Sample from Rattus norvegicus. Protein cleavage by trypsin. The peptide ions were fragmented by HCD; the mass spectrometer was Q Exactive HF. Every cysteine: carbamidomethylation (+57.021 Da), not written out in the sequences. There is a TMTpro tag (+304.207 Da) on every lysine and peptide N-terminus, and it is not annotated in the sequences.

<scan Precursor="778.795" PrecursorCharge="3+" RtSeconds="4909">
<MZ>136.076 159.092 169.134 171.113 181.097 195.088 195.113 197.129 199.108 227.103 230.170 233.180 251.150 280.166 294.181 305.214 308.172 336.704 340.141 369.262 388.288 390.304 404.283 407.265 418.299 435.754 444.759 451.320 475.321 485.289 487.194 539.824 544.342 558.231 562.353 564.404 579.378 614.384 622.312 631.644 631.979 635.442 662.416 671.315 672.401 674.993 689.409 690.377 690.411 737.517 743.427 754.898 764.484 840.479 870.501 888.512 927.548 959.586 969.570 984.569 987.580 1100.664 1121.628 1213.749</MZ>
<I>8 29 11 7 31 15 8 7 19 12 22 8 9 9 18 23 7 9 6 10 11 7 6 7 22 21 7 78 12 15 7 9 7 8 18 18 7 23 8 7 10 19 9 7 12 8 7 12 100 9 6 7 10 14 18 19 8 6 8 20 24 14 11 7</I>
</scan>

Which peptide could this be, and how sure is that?
LGSQPTVILHGYEAIK, 99%

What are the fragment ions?
immonium Y = 136.076; int(PT-CO) = 171.113; int(PT-H2O) = 181.097; int(HG) = 195.088; int(PT) = 199.108; int(LH) = 251.150; whole tag = 305.214; int(LHG) = 308.172; a(1) = 390.304; b(1) = 418.299; y(1) = 451.320; b(2) = 475.321; int(HGYE) = 487.194; b(3)-H2O = 544.342; b(3) = 562.353; y(2) = 564.404; y(3) = 635.442; a(4) = 662.416; b(4)-H2O = 672.401; b(4) = 690.411; y(4) = 764.484; b(6)-H2O = 870.501; b(6) = 888.512; y(5) = 927.548; a(7) = 959.586; b(7)-H2O = 969.570; y(6) = 984.569; b(7) = 987.580; b(8) = 1100.664; y(7) = 1121.628; b(9) = 1213.749

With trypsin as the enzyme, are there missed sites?
No, none.

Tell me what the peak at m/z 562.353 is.
It is b(3) at m/z 562.353: the first 3 residues (LGS), charge 1+.

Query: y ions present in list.
y1, y2, y3, y4, y5, y6 and y7.

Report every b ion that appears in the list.
b1, b2, b3, b4, b6, b7, b8 and b9.